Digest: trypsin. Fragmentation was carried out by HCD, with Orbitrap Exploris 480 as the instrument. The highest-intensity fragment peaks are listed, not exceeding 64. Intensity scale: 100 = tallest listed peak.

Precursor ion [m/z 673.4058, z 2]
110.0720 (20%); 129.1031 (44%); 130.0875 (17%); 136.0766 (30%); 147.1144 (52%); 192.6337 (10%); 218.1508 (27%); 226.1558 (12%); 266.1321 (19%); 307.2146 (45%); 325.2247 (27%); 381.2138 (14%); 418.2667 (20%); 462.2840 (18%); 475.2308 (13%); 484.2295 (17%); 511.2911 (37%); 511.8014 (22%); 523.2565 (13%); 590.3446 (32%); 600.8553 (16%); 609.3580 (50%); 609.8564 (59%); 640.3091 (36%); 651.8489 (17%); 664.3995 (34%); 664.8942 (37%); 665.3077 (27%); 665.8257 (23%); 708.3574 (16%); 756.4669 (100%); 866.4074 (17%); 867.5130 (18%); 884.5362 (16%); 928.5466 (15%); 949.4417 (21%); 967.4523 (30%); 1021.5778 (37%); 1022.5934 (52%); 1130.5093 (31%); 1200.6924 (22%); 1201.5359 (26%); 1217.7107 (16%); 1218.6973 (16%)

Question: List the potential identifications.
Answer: KPVHQPLQTGLK
Certainty: 0.99

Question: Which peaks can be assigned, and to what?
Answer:
m/z 110.0720: immonium H
m/z 129.1031: y1-H2O
m/z 130.0875: y1-NH3
m/z 147.1144: y1
m/z 226.1558: b2
m/z 307.2146: b3-H2O
m/z 325.2247: b3
m/z 418.2667: y4
m/z 462.2840: b4
m/z 511.2911: y9^2
m/z 590.3446: b5
m/z 600.8553: y11-NH3^2
m/z 609.3580: y11^2
m/z 609.8564: y11^2 iso1
m/z 664.3995: parent-H2O^2
m/z 664.8942: parent-NH3^2
m/z 756.4669: y7
m/z 867.5130: y8-NH3
m/z 884.5362: y8
m/z 928.5466: b8
m/z 1021.5778: y9
m/z 1200.6924: y11-NH3
m/z 1217.7107: y11

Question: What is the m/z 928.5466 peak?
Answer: The identity of the m/z 928.5466 peak is b8: the first 8 residues (KPVHQPLQ), charge 1+.